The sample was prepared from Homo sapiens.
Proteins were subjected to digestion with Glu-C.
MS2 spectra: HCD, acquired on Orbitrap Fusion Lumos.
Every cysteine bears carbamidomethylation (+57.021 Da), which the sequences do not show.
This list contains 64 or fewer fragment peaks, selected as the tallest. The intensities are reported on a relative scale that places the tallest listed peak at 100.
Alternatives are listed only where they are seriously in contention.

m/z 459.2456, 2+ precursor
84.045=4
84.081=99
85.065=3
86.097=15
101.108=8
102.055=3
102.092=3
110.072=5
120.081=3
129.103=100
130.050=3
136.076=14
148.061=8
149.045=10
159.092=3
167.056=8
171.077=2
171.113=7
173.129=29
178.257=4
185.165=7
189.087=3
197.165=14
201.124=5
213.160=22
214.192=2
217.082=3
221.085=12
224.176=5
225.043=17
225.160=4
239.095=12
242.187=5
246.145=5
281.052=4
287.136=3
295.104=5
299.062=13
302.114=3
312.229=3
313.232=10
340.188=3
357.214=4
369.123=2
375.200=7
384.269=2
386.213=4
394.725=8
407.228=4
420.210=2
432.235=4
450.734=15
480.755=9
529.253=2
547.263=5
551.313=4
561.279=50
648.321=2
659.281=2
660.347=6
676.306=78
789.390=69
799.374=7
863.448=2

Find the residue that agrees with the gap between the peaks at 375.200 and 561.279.
The two peaks differ by 186.079; this matches tryptophan (W), residue mass 186.079.

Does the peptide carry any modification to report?
Negative.

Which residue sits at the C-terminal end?
E = glutamate.

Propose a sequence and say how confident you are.
KLDWARE, firm

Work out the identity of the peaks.
84.045 (imm. E-H2O), 84.081 (imm. K-NH3), 86.097 (imm. L/I), 101.108 (a1), 102.055 (imm. E), 130.050 (y1-H2O), 148.061 (y1), 159.092 (imm. W), 214.192 (a2), 224.176 (b2-H2O), 225.160 (b2-NH3), 242.187 (b2), 287.136 (y2-NH3), 340.188 (b3-NH3), 357.214 (b3), 375.200 (y3), 450.734 (precursor-NH3++), 529.253 (int DWAR), 561.279 (y4), 659.281 (y5-NH3), 676.306 (y5), 789.390 (y6)

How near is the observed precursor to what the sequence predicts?
Using the theoretical m/z of 459.2456, one obtains an error of 0.0 ppm.